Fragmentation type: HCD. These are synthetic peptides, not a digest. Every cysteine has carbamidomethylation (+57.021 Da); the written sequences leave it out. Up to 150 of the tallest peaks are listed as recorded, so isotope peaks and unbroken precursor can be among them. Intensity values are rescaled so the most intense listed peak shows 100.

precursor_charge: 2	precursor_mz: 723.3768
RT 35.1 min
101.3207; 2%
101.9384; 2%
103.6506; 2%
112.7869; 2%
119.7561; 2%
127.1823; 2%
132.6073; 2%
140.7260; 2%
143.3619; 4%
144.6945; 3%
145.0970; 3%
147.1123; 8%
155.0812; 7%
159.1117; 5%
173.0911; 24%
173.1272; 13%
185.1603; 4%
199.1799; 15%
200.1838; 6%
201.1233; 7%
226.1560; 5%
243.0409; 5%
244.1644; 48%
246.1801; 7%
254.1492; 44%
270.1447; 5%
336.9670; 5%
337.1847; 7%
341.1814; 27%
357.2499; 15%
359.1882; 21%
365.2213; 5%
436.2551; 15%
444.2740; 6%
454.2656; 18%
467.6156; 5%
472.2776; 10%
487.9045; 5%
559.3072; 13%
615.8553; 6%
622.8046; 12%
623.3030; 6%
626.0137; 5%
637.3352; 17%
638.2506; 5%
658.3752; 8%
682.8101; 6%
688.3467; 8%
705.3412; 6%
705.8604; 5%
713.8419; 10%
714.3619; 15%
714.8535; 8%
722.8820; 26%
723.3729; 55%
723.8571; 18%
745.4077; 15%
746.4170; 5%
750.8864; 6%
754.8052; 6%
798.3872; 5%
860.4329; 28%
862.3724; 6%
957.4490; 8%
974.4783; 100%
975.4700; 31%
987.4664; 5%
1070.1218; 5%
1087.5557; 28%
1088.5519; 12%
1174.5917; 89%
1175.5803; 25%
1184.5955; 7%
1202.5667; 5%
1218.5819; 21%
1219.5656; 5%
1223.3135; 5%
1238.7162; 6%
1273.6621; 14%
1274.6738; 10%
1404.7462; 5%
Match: ATVSINDSVSDLPK - confident
Formula: C61H104N16O24; Monoisotopic mass: 1444.7409 Da; Error: -1.3 ppm; Backbone bonds with an ion: 12 of 13
Fragment matches:
- a2, 145.0970
- y1, 147.1123
- b2-H2O, 155.0812
- b2, 173.0911
- internal-TV-CO, 173.1272
- internal-TV, 201.1233
- y2-H2O, 226.1560
- y2, 244.1644
- b3-H2O, 254.1492
- b4-H2O, 341.1814
- y3, 357.2499
- b4, 359.1882
- b5-H2O, 454.2656
- b5, 472.2776
- y5, 559.3072
- y12++, 637.3352
- y6, 658.3752
- precursor-H2O++, 714.3619
- precursor++, 723.3729
- y7, 745.4077
- y7 isotope, 746.4170
- y8, 860.4329
- b10-NH3, 957.4490
- b10, 974.4783
- y10, 1087.5557
- y10 isotope, 1088.5519
- y11, 1174.5917
- y12, 1273.6621
- y12 isotope, 1274.6738